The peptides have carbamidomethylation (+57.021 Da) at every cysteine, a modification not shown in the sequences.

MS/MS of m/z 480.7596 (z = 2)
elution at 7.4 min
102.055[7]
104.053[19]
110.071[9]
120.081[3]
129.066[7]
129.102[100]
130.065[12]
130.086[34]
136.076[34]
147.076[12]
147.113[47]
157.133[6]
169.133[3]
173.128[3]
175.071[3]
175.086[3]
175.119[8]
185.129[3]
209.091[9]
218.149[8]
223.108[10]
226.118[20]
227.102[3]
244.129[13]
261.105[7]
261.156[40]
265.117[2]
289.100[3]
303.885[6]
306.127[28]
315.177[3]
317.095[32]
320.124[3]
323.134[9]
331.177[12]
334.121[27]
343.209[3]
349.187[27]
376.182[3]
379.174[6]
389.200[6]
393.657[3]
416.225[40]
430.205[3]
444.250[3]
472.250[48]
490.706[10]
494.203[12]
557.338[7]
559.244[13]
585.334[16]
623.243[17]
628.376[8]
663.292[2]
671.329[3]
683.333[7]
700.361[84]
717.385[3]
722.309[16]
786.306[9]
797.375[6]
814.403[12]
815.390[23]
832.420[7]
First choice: RSVEIDNK [99%]
Mods: none
Elemental formula: C39H69N13O15
Error: +1.1 ppm
Explained intensity: 45%
Bond coverage: 5 of 7
Source protein: ATP-dependent zinc metalloprotease YME1L1 (YME1L1, Q96TA2)
Position in protein: 584-591
Taxon: Homo sapiens
Stretches of unproven order: R1-V3
Matched peaks: 129.102 -> y1-H2O, 700.361 -> b6, 472.250 -> b4, 147.113 -> y1, 261.156 -> y2, 130.086 -> y1-NH3, 585.334 -> b5, 244.129 -> y2-NH3, 814.403 -> b7, 102.055 -> E immonium, 557.338 -> a5, 683.333 -> b6-NH3, 797.375 -> b7-NH3, 343.209 -> b3, 376.182 -> y3

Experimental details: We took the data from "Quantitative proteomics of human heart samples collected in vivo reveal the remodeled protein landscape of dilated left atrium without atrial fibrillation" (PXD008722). Taxon: Homo sapiens. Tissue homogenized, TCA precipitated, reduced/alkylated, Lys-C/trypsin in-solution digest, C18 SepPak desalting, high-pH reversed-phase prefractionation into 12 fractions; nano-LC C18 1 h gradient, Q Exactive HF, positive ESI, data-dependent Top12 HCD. Conditions of this sample: material: right atrium biopsy; clinical group: mitral valve regurgitation; fraction: 7. Digested with trypsin. Ion dissociation was performed by HCD.